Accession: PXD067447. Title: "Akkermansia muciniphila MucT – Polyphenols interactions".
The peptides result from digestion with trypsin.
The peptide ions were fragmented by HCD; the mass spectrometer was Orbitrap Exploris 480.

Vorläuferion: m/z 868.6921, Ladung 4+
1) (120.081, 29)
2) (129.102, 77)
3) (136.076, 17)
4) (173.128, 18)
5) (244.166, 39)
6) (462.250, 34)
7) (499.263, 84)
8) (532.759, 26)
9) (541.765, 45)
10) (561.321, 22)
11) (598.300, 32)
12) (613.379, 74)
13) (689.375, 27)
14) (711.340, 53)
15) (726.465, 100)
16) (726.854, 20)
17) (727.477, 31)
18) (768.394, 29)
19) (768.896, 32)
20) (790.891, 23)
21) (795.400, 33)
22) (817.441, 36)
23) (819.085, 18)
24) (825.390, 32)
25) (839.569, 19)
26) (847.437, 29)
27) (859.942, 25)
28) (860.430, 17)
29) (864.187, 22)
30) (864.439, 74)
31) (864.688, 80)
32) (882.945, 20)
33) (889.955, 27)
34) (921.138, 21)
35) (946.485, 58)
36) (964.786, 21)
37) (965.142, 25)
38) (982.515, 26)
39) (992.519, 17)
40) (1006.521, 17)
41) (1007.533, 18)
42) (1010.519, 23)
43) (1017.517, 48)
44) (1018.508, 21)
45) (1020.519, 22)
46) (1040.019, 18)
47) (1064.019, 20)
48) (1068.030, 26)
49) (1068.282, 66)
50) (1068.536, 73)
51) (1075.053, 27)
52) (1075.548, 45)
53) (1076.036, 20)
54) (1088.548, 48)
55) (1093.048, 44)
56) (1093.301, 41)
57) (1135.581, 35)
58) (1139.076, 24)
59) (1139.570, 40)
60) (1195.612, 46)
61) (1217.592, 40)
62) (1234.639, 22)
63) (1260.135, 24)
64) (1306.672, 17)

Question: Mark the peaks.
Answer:
462.250 y4
561.321 y5 +V
689.375 y6 +Q
817.441 y7 +Q
946.485 y8 +E
1017.517 y9 +A
1088.548 y10 +A
1217.592 y11 +E
889.955 y16 2+
1010.519 y18 2+ +QL
1075.053 y19 2+ +E
1139.076 y20 2+ +Q
1260.135 y22 2+ +EL
921.138 y24 3+ +NK
499.263 b5
711.340 b7 +PD
825.390 b8 +N
541.765 b10 2+ +KE
1195.612 b11 +L
598.300 b11 2+
726.854 b13 2+ +QE
790.891 b14 2+ +Q
847.437 b15 2+ +L
882.945 b16 2+ +A
1020.519 b18 2+ +QF
1064.019 b19 2+ +S
795.400 b21 3+ +KE
819.085 b22 3+ +A
532.759 b10-H2O 2+
864.187 p-H2O 4+
864.439 p-NH3 4+
120.081 F immonium
864.688 p-NH3 4+ M+1
1075.548 y19 2+ M+1
1139.570 y20 2+ M+1

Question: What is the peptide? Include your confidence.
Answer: RAAAEPDNKELQEQLAQFSKEAAEQQVALCR
Confidence in the match: very high, 99%

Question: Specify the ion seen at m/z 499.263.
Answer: The peak at m/z 499.263 comes from b5, that is, the first 5 residues (RAAAE), charge 1+.

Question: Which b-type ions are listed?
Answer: b5, b7, b8, b10, b11, b13, b14, b15, b16, b18, b19, b21 and b22.